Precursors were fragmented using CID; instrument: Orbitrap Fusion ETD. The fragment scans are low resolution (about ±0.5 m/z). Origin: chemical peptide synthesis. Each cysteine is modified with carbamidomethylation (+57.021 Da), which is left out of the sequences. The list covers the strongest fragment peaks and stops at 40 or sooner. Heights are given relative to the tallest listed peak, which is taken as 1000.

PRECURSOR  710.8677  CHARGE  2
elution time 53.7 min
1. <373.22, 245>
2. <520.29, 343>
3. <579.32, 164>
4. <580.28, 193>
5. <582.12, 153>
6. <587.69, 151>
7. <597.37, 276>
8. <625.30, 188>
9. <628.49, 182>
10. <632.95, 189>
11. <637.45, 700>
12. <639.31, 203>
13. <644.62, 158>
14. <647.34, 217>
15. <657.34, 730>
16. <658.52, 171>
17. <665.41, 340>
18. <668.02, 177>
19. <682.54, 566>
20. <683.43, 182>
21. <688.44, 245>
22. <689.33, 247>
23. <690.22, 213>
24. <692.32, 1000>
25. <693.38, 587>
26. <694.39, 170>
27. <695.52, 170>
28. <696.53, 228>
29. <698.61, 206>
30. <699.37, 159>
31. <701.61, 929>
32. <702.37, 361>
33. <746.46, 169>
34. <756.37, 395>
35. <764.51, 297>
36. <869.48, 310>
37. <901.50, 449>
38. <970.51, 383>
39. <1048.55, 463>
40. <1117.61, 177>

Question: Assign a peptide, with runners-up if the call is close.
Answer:
* VGFFTLVHFPQE (near certain, 99%)

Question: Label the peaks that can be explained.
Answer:
y3+ 373.22
y4+ 520.29
y5+ 657.34
y6+ 756.37
y7+ 869.48
y8+ 970.51
y9+ 1117.61
y10++ 632.95
b6+ 665.41
b7+ 764.51
b8+ 901.50
b9+ 1048.55
y5-H2O+ 639.31
b6-H2O+ 647.34
b7-H2O+ 746.46
b11++ or a6+ 637.45
precursor-H2O++ 701.61
y5+ iso1 658.52

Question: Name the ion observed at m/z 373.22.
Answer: m/z 373.22 = y3+; the last 3 residues (PQE), charge 1+.

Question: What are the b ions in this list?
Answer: b6, b7, b8 and b9.

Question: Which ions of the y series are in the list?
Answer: y3, y4, y5, y6, y7, y8, y9 and y10.